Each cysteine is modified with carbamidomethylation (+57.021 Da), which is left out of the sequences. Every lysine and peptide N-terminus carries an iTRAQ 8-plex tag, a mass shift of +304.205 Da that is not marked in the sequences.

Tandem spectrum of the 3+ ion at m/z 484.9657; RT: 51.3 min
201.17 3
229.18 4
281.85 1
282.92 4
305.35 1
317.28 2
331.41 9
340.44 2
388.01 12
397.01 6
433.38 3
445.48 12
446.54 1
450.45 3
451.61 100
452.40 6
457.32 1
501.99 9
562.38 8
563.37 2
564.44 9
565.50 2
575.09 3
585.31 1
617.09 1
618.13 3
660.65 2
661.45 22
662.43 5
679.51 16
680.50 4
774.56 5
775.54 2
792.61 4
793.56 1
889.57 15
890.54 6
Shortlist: {"QEVIDIK": "very high, 99%"}
Chemical formula: C51[13C]14H113N15[15N]2O19 | Precursor error: -3.9 ppm | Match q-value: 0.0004 | Order not shown by the fragments: Q1-E2
Assignments: y1 (451.61), y2 (564.44), y2++ (282.92), y3 (679.51), y3++ (340.44), y4 (792.61), y4++ (397.01), b2 (562.38), b3 (661.45), b4 (774.56), b5 (889.57), b5++ (445.48), b3++ or y3-H2O++ (331.41), b4++ or y4-H2O++ (388.01), b6++ or y6-H2O++ (501.99), b2 isotope (563.37), y2 isotope (565.50), y3 isotope (680.50), b4 isotope (775.54), y4 isotope (793.56), b5 isotope (890.54)

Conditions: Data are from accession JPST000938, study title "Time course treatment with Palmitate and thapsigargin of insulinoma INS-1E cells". The specimen is from Rattus rattus. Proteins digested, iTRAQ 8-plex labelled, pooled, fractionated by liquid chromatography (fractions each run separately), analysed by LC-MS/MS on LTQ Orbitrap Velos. Conditions of this sample: material: INS-1E insulinoma cells; strain: INS-1E. Protein cleavage by trypsin. Spectra were recorded on LTQ Orbitrap Velos using CID fragmentation. Fragment masses are of low resolution, good to about 0.5 m/z.